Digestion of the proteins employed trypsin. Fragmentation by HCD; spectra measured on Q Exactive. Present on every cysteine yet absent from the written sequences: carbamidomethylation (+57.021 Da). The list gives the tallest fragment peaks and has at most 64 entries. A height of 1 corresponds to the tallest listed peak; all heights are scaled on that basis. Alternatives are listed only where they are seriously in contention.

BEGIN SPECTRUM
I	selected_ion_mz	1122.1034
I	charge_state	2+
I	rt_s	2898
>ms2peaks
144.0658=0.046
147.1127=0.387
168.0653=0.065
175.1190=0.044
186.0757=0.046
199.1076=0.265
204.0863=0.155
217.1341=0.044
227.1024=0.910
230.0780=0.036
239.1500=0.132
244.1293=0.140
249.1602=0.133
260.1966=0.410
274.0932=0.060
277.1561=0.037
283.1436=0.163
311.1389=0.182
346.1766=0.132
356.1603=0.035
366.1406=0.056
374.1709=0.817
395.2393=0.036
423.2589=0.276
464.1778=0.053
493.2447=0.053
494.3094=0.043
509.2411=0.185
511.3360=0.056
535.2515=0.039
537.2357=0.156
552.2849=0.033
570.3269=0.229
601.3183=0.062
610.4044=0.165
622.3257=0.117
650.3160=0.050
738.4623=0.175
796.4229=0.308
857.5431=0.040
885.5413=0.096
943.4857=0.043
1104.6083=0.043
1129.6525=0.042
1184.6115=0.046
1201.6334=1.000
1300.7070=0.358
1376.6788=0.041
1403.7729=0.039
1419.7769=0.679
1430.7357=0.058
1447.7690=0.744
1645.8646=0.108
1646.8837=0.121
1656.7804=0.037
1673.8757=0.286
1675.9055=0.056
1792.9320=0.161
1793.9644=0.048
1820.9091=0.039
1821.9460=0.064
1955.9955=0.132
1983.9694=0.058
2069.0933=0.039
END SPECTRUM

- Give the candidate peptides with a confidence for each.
  - VRVGVVQFSNDVFPEFYLK	very strong

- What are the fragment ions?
  - y1, 147.1127
- y2, 260.1966
- y3, 423.2589
- y4, 570.3269
- y6, 796.4229
- y7, 943.4857
- b5, 511.3360
- b6, 610.4044
- b7, 738.4623
- b8, 885.5413
- b11, 1201.6334
- b11++, 601.3183
- b12, 1300.7070
- b13, 1447.7690
- b15, 1673.8757
- b16, 1820.9091
- b17, 1983.9694
- b2-NH3, 239.1500
- b4-NH3, 395.2393
- b5-NH3, 494.3094
- b11-NH3, 1184.6115
- b13-NH3, 1430.7357
- a13, 1419.7769
- a15, 1645.8646
- a16, 1792.9320
- a17, 1955.9955
- internal-PE-CO, 199.1076
- internal-PE, 227.1024
- internal-ND, 230.0780
- internal-YL-CO, 249.1602
- internal-YL, 277.1561
- internal-FY-CO, 283.1436
- internal-FY, 311.1389
- internal-FPE-H2O, 356.1603
- internal-FPE, 374.1709
- internal-FSND, 464.1778
- internal-PEFY, 537.2357
- internal-PEFYL, 650.3160

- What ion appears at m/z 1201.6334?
  m/z 1201.6334 represents b11, namely the first 11 residues (VRVGVVQFSND), charge 1+.

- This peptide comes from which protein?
  Collagen alpha-3(VI) chain (COL6A3, P12111), residues 1473 to 1491.